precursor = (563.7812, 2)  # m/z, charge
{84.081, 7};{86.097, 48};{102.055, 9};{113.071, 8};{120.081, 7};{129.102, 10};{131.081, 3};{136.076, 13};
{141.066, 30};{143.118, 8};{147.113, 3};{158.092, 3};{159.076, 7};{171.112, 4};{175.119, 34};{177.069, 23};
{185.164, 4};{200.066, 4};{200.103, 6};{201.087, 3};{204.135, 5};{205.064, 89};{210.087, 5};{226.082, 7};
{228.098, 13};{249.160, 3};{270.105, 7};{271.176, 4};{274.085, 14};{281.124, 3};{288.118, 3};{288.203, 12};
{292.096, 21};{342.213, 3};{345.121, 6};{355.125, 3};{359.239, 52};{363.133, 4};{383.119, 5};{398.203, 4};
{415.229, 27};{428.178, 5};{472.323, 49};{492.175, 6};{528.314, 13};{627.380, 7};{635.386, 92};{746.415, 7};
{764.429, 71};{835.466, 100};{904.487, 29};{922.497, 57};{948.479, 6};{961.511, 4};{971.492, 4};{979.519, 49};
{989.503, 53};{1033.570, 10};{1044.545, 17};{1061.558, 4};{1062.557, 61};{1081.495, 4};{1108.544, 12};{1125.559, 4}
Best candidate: M(+15.99)GSAEYIAIR
Chance of being right: 99%
Also possible: none close
PTMs: oxidation on M1; Calculated mass: 1125.5488 Da; Backbone bonds with an ion: 9 of 9; Measured neutral mass: 1125.548 Da
Explained peaks:
- y1+, 175.119
- y2+, 288.203
- y3+, 359.239
- y4+, 472.323
- y5+, 635.386
- y6+, 764.429
- y7+, 835.466
- y8+, 922.497
- y9+, 979.519
- b2+, 205.064
- b3+, 292.096
- b4+, 363.133
- b5+, 492.175
- y1-NH3+, 158.092
- y2-NH3+, 271.176
- y3-NH3+, 342.213
- y6-H2O+, 746.415
- y8-H2O+, 904.487
- y9-H2O+, 961.511
- b2-CH4SO+, 141.066
- b3-CH4SO+, 228.098
- b3-H2O+, 274.085
- b4-H2O+, 345.121
- b5-CH4SO+, 428.178
- a2+, 177.069
- int. SA-CO, 131.081
- int. SA, 159.076
- int. AE, 201.087
- int. SAE, 288.118
- Imm-L/I, 86.097
- Imm-E, 102.055
- Imm-Y, 136.076

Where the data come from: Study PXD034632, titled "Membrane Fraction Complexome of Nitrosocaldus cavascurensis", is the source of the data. This one is from Candidatus Nitrosocaldus cavascurensis. Sample details: material: cell membrane fraction; medium: freshwater medium with 1 mM ammonium chloride and 1 mM pyruvate; setting: bioreactor batch culture at 68 °C, pH 7.0; extract: n-dodecyl-beta-D-maltoside solubilized membrane proteins, blue-native PAGE gel bands. The peptides result from digestion with trypsin. Spectrometer: Q Exactive HF. Where isotope peaks gave a fragment's charge, it was converted to its singly charged m/z.